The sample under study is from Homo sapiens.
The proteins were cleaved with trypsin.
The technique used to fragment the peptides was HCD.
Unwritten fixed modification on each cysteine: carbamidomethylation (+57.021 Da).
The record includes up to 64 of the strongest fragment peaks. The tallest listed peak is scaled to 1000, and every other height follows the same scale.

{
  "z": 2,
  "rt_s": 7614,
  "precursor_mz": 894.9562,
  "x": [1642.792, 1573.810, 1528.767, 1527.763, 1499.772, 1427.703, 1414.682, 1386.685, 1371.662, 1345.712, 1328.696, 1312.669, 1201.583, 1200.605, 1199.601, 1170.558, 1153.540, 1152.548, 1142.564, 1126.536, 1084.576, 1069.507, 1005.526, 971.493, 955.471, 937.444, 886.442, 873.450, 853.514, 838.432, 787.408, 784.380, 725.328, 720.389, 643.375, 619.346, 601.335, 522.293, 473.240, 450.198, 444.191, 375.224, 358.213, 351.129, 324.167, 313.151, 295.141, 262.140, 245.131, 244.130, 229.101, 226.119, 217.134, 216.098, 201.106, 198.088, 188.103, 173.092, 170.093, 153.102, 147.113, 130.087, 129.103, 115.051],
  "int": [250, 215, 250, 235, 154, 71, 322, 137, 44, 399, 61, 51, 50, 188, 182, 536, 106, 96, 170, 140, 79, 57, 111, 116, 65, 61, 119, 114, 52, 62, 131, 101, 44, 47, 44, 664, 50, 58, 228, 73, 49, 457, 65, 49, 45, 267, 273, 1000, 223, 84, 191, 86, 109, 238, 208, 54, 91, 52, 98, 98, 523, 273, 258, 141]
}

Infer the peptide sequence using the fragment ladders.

The neutral mass of the precursor (m/z 894.9562, 2+) is 1787.898 Da.

y ions in order from the C-terminus, measured from water plus a proton (19.018):
y1 147.113: +128.095 = K
y2 262.140: +115.027 = D
y3 375.224: +113.084 = L/I
y4 522.293: +147.069 = F
y5 619.346: +97.053 = P
y6 720.389: +101.043 = T
y? 1005.526: +285.137 = a gap that fits E + R, or V + W (order open)
y? 1345.712: +340.186 = a gap, not read here
y? 1573.810: +228.098 = a gap that fits D + L/I, or E + V, or M + P, or N + N (order open)
Gap from the last y ion to MH+: 215.10 = a gap that fits N + T, or Q + S (order open)

b series, read from the N-terminus, beginning at a proton (1.007):
b? 115.051: +114.044 = possibly N, or G + G
b? 216.098: +101.047 = T
b? 313.151: +97.053 = P
b? 444.191: +131.040 = M
b? 784.380: +340.189 = a gap, not read here
b? 1069.507: +285.127 = a gap that fits E + R (order open)
b? 1170.558: +101.051 = T
b? 1414.682: +244.124 = a gap that fits F + P, or L/I + M (order open)
b? 1527.763: +113.081 = L/I
b? 1642.792: +115.029 = D
From the final b ion to the whole peptide (MH+ minus water): 128.10 = K

These singly charged ions give only part of the sequence: <114.044>TPM<340.189><285.127>TPFLDK. L is written for L/I.

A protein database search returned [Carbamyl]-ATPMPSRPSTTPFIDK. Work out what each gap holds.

114.044 Da is [Carbamyl]-A, whose residues add up to 114.043.
340.189 Da is PSR, whose residues add up to 340.186.
285.127 Da is PST, whose residues add up to 285.132.
The peptide's calculated mass is 1787.888 Da.

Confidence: high, 99%
Marked peaks:
mz,ion
262.14,y2
619.35,y5
1170.56,b11
147.11,y1
375.22,y3
1345.71,y12
1414.68,b13
295.14,b3-H2O
130.09,y1-NH3
313.15,b3
129.10,y1-H2O
1528.77,b14 isotope
1642.79,b15
216.10,b2
1527.76,b14
473.24,internal PFID
245.13,internal PF
1573.81,y14
201.11,internal PM-CO
229.10,internal PM
1142.56,a11
1499.77,a14
115.05,b1
1386.69,a13
787.41,y14^2
886.44,precursor-NH3^2
1005.53,y9
217.13,internal PF-CO
1153.54,b11-NH3
784.38,b7
1152.55,b11-H2O
188.10,a2
244.13,y2-H2O
358.21,internal PFI
1328.70,y12-NH3
522.29,y4
1069.51,b10
198.09,b2-H2O
601.34,y5-H2O
444.19,b4
720.39,y6